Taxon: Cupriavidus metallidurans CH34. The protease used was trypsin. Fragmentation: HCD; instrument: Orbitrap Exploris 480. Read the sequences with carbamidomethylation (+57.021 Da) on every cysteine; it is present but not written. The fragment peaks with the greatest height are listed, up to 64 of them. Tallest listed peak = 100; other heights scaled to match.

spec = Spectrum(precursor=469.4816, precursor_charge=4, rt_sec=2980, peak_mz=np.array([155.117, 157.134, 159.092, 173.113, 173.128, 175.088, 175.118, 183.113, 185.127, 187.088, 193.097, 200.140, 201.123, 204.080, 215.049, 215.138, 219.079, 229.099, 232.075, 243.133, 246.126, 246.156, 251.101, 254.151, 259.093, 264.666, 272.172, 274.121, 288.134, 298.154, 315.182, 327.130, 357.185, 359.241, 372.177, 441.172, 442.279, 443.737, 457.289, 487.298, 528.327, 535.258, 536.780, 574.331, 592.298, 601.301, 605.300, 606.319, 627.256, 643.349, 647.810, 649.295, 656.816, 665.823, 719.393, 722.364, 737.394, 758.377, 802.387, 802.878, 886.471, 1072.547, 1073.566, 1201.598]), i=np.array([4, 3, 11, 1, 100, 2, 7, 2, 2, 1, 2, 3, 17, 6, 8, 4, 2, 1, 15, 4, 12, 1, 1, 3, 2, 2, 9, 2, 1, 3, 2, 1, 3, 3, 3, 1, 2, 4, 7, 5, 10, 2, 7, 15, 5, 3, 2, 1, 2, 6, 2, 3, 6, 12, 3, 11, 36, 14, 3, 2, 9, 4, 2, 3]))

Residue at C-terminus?
R = arginine.

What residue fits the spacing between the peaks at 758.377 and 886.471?
The residue matching the gap of 128.094 is lysine (K), residue mass 128.095.

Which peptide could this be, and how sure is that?
TVACIEEWKDDAGKPR
Confidence: firm
Runners-up: none close

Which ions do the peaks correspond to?
* 159.092 = immonium W
* 173.128 = a2
* 175.118 = y1
* 183.113 = b2-H2O
* 201.123 = b2
* 204.080 = int. AC-CO
* 215.138 = int. IE-CO
* 232.075 = int. AC
* 243.133 = int. IE
* 246.126 = int. CI-CO
* 254.151 = b3-H2O
* 259.093 = int. EE
* 264.666 = y5²⁺
* 272.172 = y2
* 274.121 = int. CI
* 315.182 = int. WK
* 372.177 = int. IEE
* 443.737 = y8²⁺
* 457.289 = y4
* 528.327 = y5
* 535.258 = b14³⁺
* 536.780 = y9²⁺
* 592.298 = y10-H2O²⁺
* 601.301 = y10²⁺
* 643.349 = y6
* 656.816 = y11-H2O²⁺
* 665.823 = y11²⁺
* 722.364 = y12²⁺
* 758.377 = y7
* 886.471 = y8
* 1072.547 = y9
* 1201.598 = y10
Further peaks fit a co-eluting peptide: SIYSQLAR (2+, m/z 469.26): y2 246.156, y3 359.241, y4 487.298, y5 574.331, y6 737.394